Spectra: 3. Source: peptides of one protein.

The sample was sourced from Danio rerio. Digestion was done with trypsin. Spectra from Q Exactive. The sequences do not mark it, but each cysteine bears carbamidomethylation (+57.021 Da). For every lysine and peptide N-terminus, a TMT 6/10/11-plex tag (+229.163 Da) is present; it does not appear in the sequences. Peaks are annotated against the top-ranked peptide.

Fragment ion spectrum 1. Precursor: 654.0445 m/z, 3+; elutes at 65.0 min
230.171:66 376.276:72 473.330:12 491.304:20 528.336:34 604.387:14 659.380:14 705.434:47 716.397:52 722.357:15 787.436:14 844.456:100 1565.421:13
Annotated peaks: b(8) = 844.456, y(1) = 376.276, cleaved tag = 230.171, b(6) = 716.397, y(4) = 705.434, b(4) = 528.336, y(2) = 491.304, b(5) = 659.380, y(3) = 604.387, b(7) = 787.436
Best match: GAGLMGAGIAQVTIDK (confidence 0.99)

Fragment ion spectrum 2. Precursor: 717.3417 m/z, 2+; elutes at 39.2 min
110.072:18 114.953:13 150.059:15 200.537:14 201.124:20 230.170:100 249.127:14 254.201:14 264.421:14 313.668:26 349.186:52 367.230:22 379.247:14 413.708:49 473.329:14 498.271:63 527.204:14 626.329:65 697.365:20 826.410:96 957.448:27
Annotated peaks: cleaved tag = 230.170, b(5) = 826.410, b(3) = 626.329, b(2) = 498.271, b(5)²⁺ = 413.708, b(6) = 957.448, b(1) = 367.230, b(4) = 697.365, imm. H = 110.072, y(1) = 150.059, y(2) = 249.127
Best match: HMQAEMVEVM (confidence 0.99)

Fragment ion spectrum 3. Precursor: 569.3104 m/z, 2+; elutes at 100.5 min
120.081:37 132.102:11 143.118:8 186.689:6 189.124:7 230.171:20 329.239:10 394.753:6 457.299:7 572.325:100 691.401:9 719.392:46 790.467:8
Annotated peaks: b(3) = 572.325, b(4) = 719.392, imm. F = 120.081, cleaved tag = 230.171, y(1) = 132.102, b(1) = 329.239, a(4) = 691.401, b(2) = 457.299, y(2) = 189.124
Best match: VQDFVMGL (confidence 0.99)

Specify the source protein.
Trifunctional enzyme subunit alpha, mitochondrial (hadhaa, A7YT47).

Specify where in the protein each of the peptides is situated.
HMQAEMVEVM (65-74), VQDFVMGL (266-273), GAGLMGAGIAQVTIDK (366-381).

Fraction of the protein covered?
34 of its 761 residues (4%).